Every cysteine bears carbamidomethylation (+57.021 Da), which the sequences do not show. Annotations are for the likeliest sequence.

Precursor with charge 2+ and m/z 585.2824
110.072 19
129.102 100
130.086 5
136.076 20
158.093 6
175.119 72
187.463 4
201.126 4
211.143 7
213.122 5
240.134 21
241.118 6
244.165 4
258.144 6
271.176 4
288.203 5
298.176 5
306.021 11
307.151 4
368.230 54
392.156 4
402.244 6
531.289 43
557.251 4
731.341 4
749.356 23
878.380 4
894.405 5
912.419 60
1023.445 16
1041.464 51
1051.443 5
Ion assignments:
175.119	y1
912.419	y6
1041.464	y7
531.289	y4
749.356	y5
240.134	b2-H2O
136.076	Imm-Y
1023.445	y7-H2O
158.093	y1-NH3
258.144	b2
241.118	b2-NH3
402.244	y3
894.405	y6-H2O
288.203	y2
731.341	y5-H2O
271.176	y2-NH3
Peptide: KEYW[Dioxidation]ENLR
Reliability: 0.90
Close rivals: none
Formula: C52H76N14O17 | Calculated mass: 1168.5513 Da | Precursor mass error: -0.9 ppm | Bond coverage: 7 of 7 | Species: Homo sapiens | Observed mass: 1168.550 Da

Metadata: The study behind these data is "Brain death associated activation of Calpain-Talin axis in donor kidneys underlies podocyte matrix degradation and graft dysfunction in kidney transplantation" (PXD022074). The sample comes from Homo sapiens. The sample: run type: fraction series; material: kidney cortex biopsy, pooled; fraction: gel slice 14. Digestion of the proteins employed trypsin. Spectrometer: Q Exactive HF.